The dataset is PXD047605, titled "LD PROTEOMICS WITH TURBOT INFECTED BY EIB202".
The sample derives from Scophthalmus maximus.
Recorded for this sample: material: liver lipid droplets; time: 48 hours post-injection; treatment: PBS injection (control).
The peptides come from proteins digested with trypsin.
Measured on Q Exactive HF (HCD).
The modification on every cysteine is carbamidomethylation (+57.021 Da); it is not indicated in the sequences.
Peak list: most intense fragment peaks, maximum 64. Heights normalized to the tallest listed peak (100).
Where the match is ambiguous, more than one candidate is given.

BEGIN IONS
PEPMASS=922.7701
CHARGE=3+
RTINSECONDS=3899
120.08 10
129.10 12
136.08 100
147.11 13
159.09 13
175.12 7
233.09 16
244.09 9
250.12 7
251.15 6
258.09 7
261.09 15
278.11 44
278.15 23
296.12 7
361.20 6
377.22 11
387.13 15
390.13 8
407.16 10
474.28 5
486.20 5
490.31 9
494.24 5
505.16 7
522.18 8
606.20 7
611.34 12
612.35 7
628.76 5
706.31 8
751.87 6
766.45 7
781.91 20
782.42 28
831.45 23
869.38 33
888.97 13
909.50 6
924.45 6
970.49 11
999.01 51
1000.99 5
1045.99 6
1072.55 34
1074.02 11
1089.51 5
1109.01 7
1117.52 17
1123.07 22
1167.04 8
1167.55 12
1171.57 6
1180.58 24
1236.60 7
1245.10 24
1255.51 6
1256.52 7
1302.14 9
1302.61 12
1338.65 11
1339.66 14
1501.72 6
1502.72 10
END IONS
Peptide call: YNEDTFGYDVPIREEGDYILVMK
Probability: 99%
Modifications: none | Monoisotopic mass: 2765.2894 Da | Explained intensity: 62% | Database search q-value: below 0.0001
Identified fragments:
* 147.11 = y1+
* 278.15 = y2+
* 377.22 = y3+
* 490.31 = y4+
* 766.45 = y6+
* 781.91 = y13++
* 831.45 = y14++
* 888.97 = y15++
* 970.49 = y16++
* 999.01 = y17++
* 1072.55 = y18++
* 1123.07 = y19++
* 1180.58 = y20++
* 1302.14 = y22++
* 278.11 = b2+
* 407.16 = b3+
* 522.18 = b4+
* 129.10 = y1-H2O+
* 1171.57 = y20-H2O++
* 1236.60 = y21-NH3++
* 261.09 = b2-NH3+
* 390.13 = b3-NH3+
* 505.16 = b4-NH3+
* 606.20 = b5-NH3+
* 250.12 = a2+
* 244.09 = NE internal
* 120.08 = immonium F
* 136.08 = immonium Y
* 782.42 = y13++ isotope
Another precursor seems to contribute: LHQDPDYPCEVVGSWNTWYGEQDQAVHLWR, 4+, precursor 922.17. Ions: y1+ 175.12, b2+ 251.15, y2+ 361.20, y3+ 474.28, b4+ 494.24, y4+ 611.34, b6+ 706.31, b7+ 869.38, y7+ 909.50, b10+ 1255.51, y12+ 1501.72